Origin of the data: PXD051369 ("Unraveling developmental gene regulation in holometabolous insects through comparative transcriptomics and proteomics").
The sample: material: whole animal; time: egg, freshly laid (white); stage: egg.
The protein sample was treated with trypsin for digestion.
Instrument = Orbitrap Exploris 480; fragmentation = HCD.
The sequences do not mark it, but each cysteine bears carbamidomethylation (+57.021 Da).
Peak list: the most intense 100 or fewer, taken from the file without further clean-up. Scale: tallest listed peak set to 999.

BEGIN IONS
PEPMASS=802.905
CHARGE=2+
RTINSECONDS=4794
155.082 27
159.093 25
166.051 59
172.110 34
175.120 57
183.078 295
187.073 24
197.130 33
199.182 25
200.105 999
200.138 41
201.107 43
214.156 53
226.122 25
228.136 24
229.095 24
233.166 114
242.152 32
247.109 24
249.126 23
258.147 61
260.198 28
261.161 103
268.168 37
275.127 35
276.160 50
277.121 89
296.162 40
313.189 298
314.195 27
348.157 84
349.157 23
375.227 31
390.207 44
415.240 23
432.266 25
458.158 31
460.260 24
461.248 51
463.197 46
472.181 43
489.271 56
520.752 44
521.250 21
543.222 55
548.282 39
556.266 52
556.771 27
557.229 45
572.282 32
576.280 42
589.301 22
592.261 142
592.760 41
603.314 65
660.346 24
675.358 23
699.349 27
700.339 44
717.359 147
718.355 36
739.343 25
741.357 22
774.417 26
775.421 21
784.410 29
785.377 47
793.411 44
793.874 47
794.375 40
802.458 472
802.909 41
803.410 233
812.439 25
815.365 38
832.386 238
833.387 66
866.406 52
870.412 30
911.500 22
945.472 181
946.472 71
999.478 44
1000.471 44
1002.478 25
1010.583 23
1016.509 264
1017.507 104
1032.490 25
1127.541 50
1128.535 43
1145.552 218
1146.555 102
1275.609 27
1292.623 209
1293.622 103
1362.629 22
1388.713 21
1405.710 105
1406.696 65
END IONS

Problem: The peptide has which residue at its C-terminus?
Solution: Lysine, symbol K.

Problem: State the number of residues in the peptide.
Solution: Its length is 14 residues.

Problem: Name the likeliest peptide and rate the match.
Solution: AQLFEAIDNNNVEK
Estimated confidence: very strong, 99%

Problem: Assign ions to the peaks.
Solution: 276.160 = y2 | 375.227 = y3 | 489.271 = y4 | 603.314 = y5 | 717.359 = y6 | 832.386 = y7 | 945.472 = y8 | 1016.509 = y9 | 1145.552 = y10 | 1292.623 = y11 | 1405.710 = y12 | 200.105 = b2 | 313.189 = b3 | 460.260 = b4 | 589.301 = b5 | 660.346 = b6 | 258.147 = y2-18 | 699.349 = y6-18 | 700.339 = y6-17 | 815.365 = y7-17 | 999.478 = y9-17 | 1127.541 = y10-18 | 183.078 = b2-17 | 296.162 = b3-17 | 172.110 = a2 | 432.266 = a4 | 802.909 = precursor^2 | 214.156 = int QL-28 | 229.095 = int NN | 233.166 = int LF-28 | 242.152 = int QL | 249.126 = int FE-28 | 261.161 = int LF | 277.121 = int FE | 348.157 = int FEA | 390.207 = int LFE | 201.107 = b2 M+1 | 314.195 = b3 M+1 | 833.387 = y7 M+1 | 946.472 = y8 M+1 | 1017.507 = y9 M+1 | 1128.535 = y10-18 M+1 | 1146.555 = y10 M+1 | 1293.622 = y11 M+1